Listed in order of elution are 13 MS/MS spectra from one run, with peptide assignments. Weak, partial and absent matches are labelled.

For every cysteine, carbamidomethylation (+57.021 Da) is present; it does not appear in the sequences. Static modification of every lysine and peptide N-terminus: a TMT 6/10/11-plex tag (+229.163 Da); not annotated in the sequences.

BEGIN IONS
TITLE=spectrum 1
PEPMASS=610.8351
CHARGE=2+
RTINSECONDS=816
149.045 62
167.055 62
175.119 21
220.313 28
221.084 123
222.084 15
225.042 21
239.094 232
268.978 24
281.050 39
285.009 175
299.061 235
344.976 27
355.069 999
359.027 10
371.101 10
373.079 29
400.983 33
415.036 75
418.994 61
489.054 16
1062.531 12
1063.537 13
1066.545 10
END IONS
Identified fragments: 175.12 -> y1
ID: GQTMQVTAR 60%

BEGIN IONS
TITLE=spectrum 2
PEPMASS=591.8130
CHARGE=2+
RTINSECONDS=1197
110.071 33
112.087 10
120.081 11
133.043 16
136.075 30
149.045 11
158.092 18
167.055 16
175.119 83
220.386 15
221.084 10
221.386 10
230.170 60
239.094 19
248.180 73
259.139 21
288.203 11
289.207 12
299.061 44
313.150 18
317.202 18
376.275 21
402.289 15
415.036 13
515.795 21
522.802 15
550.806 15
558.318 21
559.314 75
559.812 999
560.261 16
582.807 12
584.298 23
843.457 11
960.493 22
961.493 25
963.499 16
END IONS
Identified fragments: 112.09 -> immonium R-NH3, 158.09 -> y1-NH3, 175.12 -> y1, 230.17 -> cleaved tag, 259.14 -> y2-NH3, 289.21 -> a1, 317.20 -> b1, 402.29 -> a2, 559.31 -> b3-H2O, 559.81 -> precursor-CH4SO^2, 582.81 -> precursor-H2O^2, 843.46 -> b7-CH4SO
ID: SLM[+15.9949]MAGATR 50%; or SLMM[+15.9949]AGATR 40%
The site of the modification is ambiguous.

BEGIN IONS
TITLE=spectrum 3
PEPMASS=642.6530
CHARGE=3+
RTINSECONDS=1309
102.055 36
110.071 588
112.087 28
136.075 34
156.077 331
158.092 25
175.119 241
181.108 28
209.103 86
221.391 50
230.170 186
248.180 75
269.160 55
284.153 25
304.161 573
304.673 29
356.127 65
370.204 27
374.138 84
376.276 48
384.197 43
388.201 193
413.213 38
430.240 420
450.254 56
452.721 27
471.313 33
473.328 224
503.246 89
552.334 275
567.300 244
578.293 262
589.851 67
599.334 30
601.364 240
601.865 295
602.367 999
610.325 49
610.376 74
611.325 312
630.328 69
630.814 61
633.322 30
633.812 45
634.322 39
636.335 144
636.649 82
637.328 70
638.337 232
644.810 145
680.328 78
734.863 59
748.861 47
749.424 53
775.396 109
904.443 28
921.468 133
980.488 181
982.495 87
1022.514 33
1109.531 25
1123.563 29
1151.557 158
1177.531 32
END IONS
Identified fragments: 102.06 -> immonium E, 110.07 -> immonium H, 112.09 -> immonium R-NH3, 136.08 -> immonium Y, 158.09 -> y1-NH3, 175.12 -> y1, 230.17 -> cleaved tag, 284.15 -> y5^2, 388.20 -> y7^2, 413.21 -> y4-NH3, 430.24 -> y4, 450.25 -> b2, 452.72 -> y8^2, 503.25 -> y9^2, 567.30 -> y5, 636.34 -> b3, 636.65 -> precursor-H2O^3, 638.34 -> y6, 644.81 -> b9^2, 680.33 -> b10^2, 748.86 -> b11^2, 749.42 -> b4, 775.40 -> y7, 904.44 -> y8, 921.47 -> b6, 1022.51 -> b7, 1123.56 -> a8, 1151.56 -> b8, 1177.53 -> y11
ID: GYWIGDTEHAHPGTR 99%
Modified residues: only the fixed ones

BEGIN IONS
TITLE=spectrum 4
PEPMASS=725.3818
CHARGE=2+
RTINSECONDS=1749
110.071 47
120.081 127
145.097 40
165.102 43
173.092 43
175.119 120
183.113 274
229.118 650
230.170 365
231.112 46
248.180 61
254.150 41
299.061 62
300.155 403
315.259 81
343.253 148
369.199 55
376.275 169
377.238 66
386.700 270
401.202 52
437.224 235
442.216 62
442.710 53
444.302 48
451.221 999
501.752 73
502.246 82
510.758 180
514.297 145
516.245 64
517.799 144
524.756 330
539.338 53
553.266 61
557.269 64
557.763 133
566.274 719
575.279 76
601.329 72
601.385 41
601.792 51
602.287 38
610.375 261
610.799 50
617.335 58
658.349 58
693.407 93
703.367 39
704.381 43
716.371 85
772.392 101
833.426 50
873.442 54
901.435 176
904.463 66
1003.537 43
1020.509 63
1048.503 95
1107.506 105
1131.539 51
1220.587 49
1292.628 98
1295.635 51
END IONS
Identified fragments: 175.12 -> y1, 230.17 -> cleaved tag, 315.26 -> a1, 343.25 -> b1, 444.30 -> b2, 617.34 -> y6, 704.38 -> b4, 716.37 -> precursor-H2O^2, 833.43 -> b5, 904.46 -> b6, 1003.54 -> b7, 1107.51 -> y10
ID: LTMEEAVSNAR 90%
Modified residues: only the fixed ones

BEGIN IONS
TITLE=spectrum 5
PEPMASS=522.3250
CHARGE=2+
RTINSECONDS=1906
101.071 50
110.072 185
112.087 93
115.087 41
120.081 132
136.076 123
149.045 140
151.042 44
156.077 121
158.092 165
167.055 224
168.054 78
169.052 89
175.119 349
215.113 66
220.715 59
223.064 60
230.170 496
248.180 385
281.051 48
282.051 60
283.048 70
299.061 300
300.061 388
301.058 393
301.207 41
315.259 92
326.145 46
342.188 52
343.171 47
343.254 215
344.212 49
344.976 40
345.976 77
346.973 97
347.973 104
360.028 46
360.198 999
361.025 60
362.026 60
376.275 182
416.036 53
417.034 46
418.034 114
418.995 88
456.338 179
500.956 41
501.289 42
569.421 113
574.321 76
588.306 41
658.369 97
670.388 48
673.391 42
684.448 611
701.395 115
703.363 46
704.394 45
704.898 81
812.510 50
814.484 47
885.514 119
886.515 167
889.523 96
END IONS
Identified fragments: 101.07 -> immonium Q, 112.09 -> immonium R-NH3, 158.09 -> y1-NH3, 175.12 -> y1, 215.11 -> y2-NH3, 230.17 -> cleaved tag, 315.26 -> a1, 342.19 -> y3-H2O, 343.17 -> y3-NH3, 343.25 -> b1, 360.20 -> y3, 456.34 -> b2, 569.42 -> b3, 588.31 -> y5, 684.45 -> b4, 701.40 -> y6, 812.51 -> b5
ID: LLLDQGR 99%
Modified residues: only the fixed ones

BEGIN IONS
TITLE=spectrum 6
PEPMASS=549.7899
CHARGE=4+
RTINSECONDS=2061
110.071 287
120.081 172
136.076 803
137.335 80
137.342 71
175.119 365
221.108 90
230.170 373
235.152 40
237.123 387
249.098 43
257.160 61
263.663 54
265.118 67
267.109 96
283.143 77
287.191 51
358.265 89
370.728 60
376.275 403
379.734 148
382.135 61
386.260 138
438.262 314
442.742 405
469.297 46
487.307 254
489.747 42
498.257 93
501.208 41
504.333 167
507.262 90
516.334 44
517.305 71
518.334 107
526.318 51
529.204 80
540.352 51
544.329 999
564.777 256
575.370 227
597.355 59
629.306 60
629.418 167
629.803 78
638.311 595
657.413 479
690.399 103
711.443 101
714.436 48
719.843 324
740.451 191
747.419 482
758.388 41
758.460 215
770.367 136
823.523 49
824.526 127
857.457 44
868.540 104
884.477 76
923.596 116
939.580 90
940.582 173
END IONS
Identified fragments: 110.07 -> immonium H, 120.08 -> immonium F, 136.08 -> immonium Y, 230.17 -> cleaved tag, 237.12 -> internal TY-CO, 249.10 -> internal EH-H2O, 265.12 -> internal TY, 267.11 -> internal EH, 287.19 -> b1, 358.27 -> a2, 376.28 -> y1, 382.14 -> internal DEH, 386.26 -> b2, 442.74 -> y6^2, 469.30 -> b3-H2O, 487.31 -> b3, 498.26 -> y7-H2O^2, 504.33 -> y2, 507.26 -> y7^2, 516.33 -> a4, 526.32 -> b4-H2O, 529.20 -> internal FDEH, 544.33 -> b4, 564.78 -> y8^2, 575.37 -> y3, 629.31 -> y9-H2O^2, 629.42 -> a5, 629.80 -> y9-NH3^2, 638.31 -> y9^2, 657.41 -> b5, 690.40 -> y4, 719.84 -> y10^2, 740.45 -> b6-H2O, 747.42 -> y5, 758.46 -> b6, 770.37 -> y11^2, 884.48 -> y6
ID: GVTGLTYFDEHGDAQK 99%
Modified residues: only the fixed ones

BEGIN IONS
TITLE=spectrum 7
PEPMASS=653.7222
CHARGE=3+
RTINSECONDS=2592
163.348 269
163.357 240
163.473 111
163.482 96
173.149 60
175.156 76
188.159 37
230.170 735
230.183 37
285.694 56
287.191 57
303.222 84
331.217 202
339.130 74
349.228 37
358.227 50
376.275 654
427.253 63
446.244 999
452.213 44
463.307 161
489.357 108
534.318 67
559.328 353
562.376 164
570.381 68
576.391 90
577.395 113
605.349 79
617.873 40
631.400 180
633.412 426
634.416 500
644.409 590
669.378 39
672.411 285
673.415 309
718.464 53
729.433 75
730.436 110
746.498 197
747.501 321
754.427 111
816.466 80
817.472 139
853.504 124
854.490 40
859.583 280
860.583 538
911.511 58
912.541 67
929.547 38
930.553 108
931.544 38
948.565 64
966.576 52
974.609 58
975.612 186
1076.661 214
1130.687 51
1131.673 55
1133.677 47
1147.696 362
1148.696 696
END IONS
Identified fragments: 230.17 -> cleaved tag, 358.23 -> b1, 376.28 -> y1, 463.31 -> y2, 562.38 -> y3, 644.41 -> y4-NH3, 718.46 -> y5, 754.43 -> b5, 853.50 -> b6, 948.57 -> b7-H2O, 966.58 -> b7
ID: QPLGEVLTSSGVVSK 99%
Modified residues: only the fixed ones
Probable co-eluting peptide: TDLLGSLK, 2+, precursor 652.91. Ions: 446.24 -> b2, 489.36 -> y2, 559.33 -> b3, 576.39 -> y3, 633.41 -> y4, 672.41 -> b4, 729.43 -> b5, 746.50 -> y5, 816.47 -> b6, 859.58 -> y6, 929.55 -> b7, 974.61 -> y7

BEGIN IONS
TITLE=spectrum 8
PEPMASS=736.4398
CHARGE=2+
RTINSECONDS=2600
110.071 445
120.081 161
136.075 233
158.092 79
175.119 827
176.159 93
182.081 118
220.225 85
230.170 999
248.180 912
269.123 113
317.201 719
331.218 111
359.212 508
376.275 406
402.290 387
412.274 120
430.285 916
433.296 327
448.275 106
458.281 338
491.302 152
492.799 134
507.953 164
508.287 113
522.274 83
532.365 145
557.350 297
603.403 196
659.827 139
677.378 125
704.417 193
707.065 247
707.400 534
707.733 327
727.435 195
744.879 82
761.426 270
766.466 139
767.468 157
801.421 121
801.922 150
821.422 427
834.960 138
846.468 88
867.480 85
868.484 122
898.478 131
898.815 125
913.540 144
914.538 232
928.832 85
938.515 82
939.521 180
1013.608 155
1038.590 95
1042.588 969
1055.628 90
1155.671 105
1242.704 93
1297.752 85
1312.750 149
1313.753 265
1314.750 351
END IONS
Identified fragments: 158.09 -> y1-NH3, 175.12 -> y1, 230.17 -> cleaved tag, 317.20 -> b1, 402.29 -> a2, 412.27 -> b2-H2O, 430.29 -> b2, 727.44 -> precursor-H2O^2, 846.47 -> y8, 1042.59 -> y10, 1055.63 -> b9, 1155.67 -> y11, 1297.75 -> b11
ID: SIPVSSLAALER 99%
Modified residues: only the fixed ones

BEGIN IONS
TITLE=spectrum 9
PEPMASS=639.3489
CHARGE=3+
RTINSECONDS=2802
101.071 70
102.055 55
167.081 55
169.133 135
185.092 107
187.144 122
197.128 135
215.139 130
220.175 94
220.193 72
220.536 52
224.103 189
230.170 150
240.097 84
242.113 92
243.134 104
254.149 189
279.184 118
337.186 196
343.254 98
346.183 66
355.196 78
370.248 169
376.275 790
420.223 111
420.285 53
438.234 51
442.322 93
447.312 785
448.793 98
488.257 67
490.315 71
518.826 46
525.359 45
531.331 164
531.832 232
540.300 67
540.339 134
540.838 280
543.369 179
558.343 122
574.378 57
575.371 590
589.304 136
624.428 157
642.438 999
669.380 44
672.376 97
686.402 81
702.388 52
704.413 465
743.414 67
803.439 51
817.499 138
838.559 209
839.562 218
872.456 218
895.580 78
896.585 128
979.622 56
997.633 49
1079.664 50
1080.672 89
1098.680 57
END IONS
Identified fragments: 101.07 -> immonium Q, 102.06 -> immonium E, 230.17 -> cleaved tag, 346.18 -> y3, 488.26 -> b2, 589.30 -> y6, 672.38 -> b4, 702.39 -> y7, 743.41 -> b5, 803.44 -> y8, 872.46 -> b6
ID: EEIAAEIQTLTAAGNR 90%
Modified residues: only the fixed ones
Probable co-eluting peptide: LVTVPVGTTLEQAK, 3+, precursor 638.73. Ions: 376.28 -> y1, 442.32 -> b2, 447.31 -> y2, 543.37 -> b3, 575.37 -> y3, 642.44 -> b4, 704.41 -> y4, 817.50 -> y5, 838.56 -> b6, 895.58 -> b7

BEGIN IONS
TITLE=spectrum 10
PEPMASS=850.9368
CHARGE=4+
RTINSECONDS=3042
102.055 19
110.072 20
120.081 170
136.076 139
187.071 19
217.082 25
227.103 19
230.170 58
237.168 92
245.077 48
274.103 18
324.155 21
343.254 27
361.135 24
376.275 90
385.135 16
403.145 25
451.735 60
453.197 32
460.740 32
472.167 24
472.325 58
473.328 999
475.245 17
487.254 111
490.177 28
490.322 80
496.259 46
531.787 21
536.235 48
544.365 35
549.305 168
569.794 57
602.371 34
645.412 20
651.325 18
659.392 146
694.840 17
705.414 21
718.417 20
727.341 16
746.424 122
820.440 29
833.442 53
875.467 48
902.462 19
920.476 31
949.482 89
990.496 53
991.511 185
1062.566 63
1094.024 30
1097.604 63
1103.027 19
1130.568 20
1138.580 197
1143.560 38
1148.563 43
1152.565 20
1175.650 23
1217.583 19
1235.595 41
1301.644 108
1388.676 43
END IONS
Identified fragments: 102.06 -> immonium E, 110.07 -> immonium H, 120.08 -> immonium F, 136.08 -> immonium Y, 187.07 -> internal GE, 217.08 -> internal DT, 227.10 -> internal PE, 230.17 -> cleaved tag, 237.17 -> y2^2, 245.08 -> internal DE, 324.16 -> internal PPE, 376.28 -> y1, 403.15 -> internal GEDT, 453.20 -> internal PPEE, 473.33 -> y2, 544.37 -> y3, 549.31 -> y8^2, 645.41 -> y4, 705.41 -> b4, 727.34 -> internal PEYHTV, 820.44 -> b5, 949.48 -> b6, 1062.57 -> b7, 1094.02 -> b17-H2O^2, 1097.60 -> y8, 1103.03 -> b17^2, 1143.56 -> b18-H2O^2, 1152.57 -> b18^2, 1175.65 -> b8
ID: FQSLDELLGEDTPEYHTVPPEETAPK 90%
Modified residues: only the fixed ones

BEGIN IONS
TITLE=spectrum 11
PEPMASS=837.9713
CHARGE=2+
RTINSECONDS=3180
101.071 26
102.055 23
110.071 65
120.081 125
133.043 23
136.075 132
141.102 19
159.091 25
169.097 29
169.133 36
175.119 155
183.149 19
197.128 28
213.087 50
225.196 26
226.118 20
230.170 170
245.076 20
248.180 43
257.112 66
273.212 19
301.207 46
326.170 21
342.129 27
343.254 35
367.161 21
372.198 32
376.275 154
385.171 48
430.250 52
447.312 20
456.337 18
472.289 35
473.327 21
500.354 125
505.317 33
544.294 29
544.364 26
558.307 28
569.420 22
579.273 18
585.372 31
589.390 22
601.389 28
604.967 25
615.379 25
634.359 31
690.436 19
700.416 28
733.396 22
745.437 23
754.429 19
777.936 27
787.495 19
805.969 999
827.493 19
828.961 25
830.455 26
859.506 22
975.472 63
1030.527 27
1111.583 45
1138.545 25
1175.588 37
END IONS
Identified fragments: 102.06 -> immonium E, 175.12 -> y1, 230.17 -> cleaved tag, 273.21 -> a1, 301.21 -> b1, 430.25 -> b2, 500.35 -> y4, 558.31 -> b4, 615.38 -> y5, 754.43 -> b6-CH4SO, 805.97 -> precursor-CH4SO^2, 828.96 -> precursor-H2O^2, 1111.58 -> b9-CH4SO, 1175.59 -> b9
ID: AEGAM[+15.9949]ILEDIIVR 90%
Modified residues: oxidation on M5

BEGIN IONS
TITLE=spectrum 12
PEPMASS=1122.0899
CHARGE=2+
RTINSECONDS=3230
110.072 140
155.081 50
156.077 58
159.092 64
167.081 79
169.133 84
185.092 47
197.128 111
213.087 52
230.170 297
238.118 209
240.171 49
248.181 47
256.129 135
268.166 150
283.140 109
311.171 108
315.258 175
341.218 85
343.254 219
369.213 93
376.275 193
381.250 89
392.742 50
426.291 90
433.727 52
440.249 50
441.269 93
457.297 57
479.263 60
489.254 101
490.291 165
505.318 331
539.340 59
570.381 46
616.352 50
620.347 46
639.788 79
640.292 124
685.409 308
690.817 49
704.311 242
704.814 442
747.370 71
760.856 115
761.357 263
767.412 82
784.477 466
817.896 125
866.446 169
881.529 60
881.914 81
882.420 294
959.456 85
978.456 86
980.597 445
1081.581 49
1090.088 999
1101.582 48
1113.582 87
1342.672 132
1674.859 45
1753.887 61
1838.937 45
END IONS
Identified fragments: 230.17 -> cleaved tag, 315.26 -> a1, 343.25 -> b1, 376.28 -> y1, 426.29 -> b2-CH4SO, 490.29 -> b2, 505.32 -> y2, 620.35 -> y3, 767.41 -> y4, 1090.09 -> precursor-CH4SO^2, 1101.58 -> b8, 1113.58 -> precursor-NH3^2, 1674.86 -> b13-CH4SO, 1753.89 -> y13
ID: IM[+15.9949]PTENAVFEVFDEK 99%
Modified residues: oxidation on M2

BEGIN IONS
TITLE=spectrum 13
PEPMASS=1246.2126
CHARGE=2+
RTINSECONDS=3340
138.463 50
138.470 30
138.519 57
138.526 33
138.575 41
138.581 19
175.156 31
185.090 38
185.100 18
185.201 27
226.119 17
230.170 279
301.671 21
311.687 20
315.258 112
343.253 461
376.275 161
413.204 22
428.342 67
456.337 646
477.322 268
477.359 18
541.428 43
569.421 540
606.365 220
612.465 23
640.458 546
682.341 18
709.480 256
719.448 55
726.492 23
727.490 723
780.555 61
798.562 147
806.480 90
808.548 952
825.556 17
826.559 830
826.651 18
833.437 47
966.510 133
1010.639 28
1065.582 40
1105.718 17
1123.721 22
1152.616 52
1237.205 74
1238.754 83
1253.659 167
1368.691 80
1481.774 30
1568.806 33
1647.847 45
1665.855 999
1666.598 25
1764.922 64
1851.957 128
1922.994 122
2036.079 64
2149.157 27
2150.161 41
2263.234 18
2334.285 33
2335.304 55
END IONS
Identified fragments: 185.09 -> internal PS, 230.17 -> cleaved tag, 315.26 -> a1, 343.25 -> b1, 376.28 -> y1, 413.20 -> internal PSLD, 428.34 -> a2, 456.34 -> b2, 477.32 -> y2, 541.43 -> a3, 569.42 -> b3, 606.37 -> y3, 612.47 -> a4, 640.46 -> b4, 709.48 -> b5-H2O, 719.45 -> y4, 727.49 -> b5, 798.56 -> a6, 806.48 -> y5, 808.55 -> b6-H2O, 826.56 -> b6, 833.44 -> y13^2, 966.51 -> y6, 1010.64 -> b8, 1065.58 -> y7, 1105.72 -> b9-H2O, 1123.72 -> b9, 1152.62 -> y8, 1237.21 -> precursor-H2O^2, 1238.75 -> b10, 1253.66 -> y9, 1368.69 -> y10, 1481.77 -> y11, 1568.81 -> y12, 1647.85 -> y13-H2O, 1665.86 -> y13, 1764.92 -> y14, 1851.96 -> y15, 1922.99 -> y16, 2036.08 -> y17, 2149.16 -> y18, 2150.16 -> y18+i
ID: LIIASVPSLDTSVCSIETK 80%; or LIIASVPSLDTSVCSLETK 20%
Mass alone cannot separate the I and L versions.

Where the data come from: Sample origin: Oceanidesulfovibrio marinus. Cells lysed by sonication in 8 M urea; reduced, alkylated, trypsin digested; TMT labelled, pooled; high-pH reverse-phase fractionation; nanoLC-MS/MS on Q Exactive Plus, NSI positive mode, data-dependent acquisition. Sample conditions: run type: fraction series; strain: CS1; material: cells. Proteins were digested with trypsin. Precursors were fragmented using HCD; instrument: Q Exactive Plus.